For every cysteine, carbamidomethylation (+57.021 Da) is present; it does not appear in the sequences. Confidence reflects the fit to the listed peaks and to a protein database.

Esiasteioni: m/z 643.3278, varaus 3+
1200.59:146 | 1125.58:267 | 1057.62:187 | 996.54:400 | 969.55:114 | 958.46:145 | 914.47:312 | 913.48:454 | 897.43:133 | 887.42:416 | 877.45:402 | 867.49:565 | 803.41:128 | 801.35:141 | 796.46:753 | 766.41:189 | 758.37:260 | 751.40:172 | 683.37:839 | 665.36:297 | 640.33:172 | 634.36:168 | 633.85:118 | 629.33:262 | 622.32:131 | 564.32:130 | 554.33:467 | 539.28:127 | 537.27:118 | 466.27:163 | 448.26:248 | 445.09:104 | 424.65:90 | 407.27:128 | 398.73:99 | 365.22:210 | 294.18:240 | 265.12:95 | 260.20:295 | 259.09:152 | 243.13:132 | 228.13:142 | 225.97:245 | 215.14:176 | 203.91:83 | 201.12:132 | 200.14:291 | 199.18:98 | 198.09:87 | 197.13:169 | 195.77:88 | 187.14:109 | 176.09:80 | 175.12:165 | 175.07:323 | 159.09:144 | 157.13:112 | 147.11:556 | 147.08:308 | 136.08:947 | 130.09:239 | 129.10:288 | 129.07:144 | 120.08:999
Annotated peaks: 147.11 y1, 260.20 y2, 407.27 y3, 554.33 y4, 683.37 y5, 796.46 y6, 398.73 y6++, 867.49 y7, 996.54 y8, 1125.58 y9, 877.45 y15++, 175.07 b2, 539.28 b6, 640.33 b7, 803.41 b8, 129.10 y1-H2O, 130.09 y1-NH3, 665.36 y5-H2O, 622.32 b7-H2O, 147.08 a2, 197.13 int(PV), 215.14 int(LE-CO), 243.13 int(LE), 259.09 int(EE), 265.12 int(TY), 294.18 int(PPV), 365.22 int(PPVA), 466.27 int(PPVAT), 629.33 int(PPVATY), 120.08 immonium F, 136.08 immonium Y
Leading candidate: SSPPVATYEEALEFFLK (prob. 0.99)
Modifications: none | Chemical formula: C91H134N18O28 | Calculated monoisotopic mass: 1926.9615 Da | Neutral mass: 1926.962 Da | Residues whose order the peaks leave open: P3-A6

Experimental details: The material is from Scophthalmus maximus. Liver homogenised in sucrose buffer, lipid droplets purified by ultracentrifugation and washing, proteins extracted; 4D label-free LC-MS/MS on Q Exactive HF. The sample: material: liver lipid droplets; time: 48 hours post-injection; treatment: PBS injection (control). Proteins were digested with trypsin. Spectra from Q Exactive HF, fragmentation method HCD.